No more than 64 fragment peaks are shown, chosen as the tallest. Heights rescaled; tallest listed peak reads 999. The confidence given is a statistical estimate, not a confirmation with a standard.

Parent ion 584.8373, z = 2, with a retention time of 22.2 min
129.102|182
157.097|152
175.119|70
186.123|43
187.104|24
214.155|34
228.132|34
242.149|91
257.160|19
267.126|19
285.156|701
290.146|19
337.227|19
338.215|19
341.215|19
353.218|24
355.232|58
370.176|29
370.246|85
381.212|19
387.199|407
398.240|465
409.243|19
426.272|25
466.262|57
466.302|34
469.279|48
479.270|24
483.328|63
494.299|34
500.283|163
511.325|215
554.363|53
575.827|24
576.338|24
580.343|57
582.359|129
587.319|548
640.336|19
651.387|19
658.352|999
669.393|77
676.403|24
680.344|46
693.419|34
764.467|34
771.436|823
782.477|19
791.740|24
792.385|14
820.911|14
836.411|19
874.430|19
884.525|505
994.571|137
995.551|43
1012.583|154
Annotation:
a2	129.102
b2	157.097
y1	175.119
int(QI-28)	214.155
int(QI)	242.149
a3	257.160
b3	285.156
y2	290.146
int(QIL)	355.232
y3-17	370.176
a4	370.246
b4-17	381.212
y3	387.199
b4	398.240
int(QILA)	426.272
a5	483.328
b5-17	494.299
y4	500.283
b5	511.325
a6	554.363
b6	582.359
y5	587.319
y6-18	640.336
b7-18	651.387
y6	658.352
b7	669.393
b8-18	764.467
y7	771.436
b8	782.477
y8	884.525
y9-17	995.551
y9	1012.583
Best candidate: GVQILASIPDR - firm
Molecular formula: C51H89N15O16
Precursor mass error: -1.0 ppm
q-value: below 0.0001
Observed mass: 1167.660 Da

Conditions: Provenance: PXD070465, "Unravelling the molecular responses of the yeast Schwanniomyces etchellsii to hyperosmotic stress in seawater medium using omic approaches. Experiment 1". Conditions of this sample: organism: Schwanniomyces etchellsii; strain: CECT 11406; material: yeast cells. The digest was prepared with trypsin. The instrument was TripleTOF 6600+.